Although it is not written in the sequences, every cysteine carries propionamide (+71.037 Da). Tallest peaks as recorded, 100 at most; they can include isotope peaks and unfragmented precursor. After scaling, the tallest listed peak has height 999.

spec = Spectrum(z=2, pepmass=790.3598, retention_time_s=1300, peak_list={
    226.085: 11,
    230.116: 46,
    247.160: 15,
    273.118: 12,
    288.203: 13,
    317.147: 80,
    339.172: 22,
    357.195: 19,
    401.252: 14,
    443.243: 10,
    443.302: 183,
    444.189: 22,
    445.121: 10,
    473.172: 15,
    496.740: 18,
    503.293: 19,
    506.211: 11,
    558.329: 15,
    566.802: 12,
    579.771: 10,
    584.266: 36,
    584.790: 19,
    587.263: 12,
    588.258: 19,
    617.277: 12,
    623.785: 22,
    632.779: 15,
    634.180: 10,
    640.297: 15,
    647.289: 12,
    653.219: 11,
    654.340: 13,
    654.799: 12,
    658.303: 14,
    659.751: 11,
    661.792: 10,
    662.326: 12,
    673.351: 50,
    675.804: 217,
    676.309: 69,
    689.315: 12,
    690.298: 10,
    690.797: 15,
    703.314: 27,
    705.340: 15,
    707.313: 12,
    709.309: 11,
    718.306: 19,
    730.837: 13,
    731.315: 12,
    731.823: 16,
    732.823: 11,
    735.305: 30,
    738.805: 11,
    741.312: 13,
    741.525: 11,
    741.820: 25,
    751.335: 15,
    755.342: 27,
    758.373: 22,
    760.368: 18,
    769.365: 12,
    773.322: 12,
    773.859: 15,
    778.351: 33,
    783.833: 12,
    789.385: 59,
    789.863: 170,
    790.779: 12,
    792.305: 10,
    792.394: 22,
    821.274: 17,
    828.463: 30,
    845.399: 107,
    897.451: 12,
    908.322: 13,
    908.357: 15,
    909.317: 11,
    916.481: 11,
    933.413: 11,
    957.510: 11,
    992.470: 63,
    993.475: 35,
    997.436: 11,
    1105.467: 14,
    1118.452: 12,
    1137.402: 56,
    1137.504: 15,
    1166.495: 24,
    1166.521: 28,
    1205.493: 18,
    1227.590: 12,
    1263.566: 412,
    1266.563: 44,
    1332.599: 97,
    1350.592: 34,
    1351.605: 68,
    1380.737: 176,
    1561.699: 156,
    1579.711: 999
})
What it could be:
1) TQSPCFGDDDPAKK (prob. 99%)
PTMs: only the fixed ones; Elemental formula: C66H102N18O25S; Error: +4.2 ppm; Share of listed intensity explained: 60%; Bonds covered: 8 of 13; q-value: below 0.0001; Organism: Homo sapiens
Marked peaks: 230.116 [b_2] | 317.147 [b_3] | 443.302 [y_4] | 496.740 [y_9++] | 506.211 [SPCF internal] | 558.329 [y_5] | 623.785 [y_11-NH3++] | 673.351 [y_6] | 675.804 [y_12++] | 676.309 [y_12++ 13C] | 730.837 [y_13-H2O++] | 731.315 [y_13-NH3++] | 735.305 [b_6] | 845.399 [y_8] | 992.470 [y_9] | 993.475 [y_9 13C] | 1137.402 [b_10] | 1166.521 [y_10] | 1263.566 [y_11] | 1332.599 [y_12-H2O] | 1350.592 [y_12] | 1579.711 [precursor]

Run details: The biological source of the sample is Homo sapiens. Digestion of the proteins employed trypsin. Data acquired on timsTOF Pro.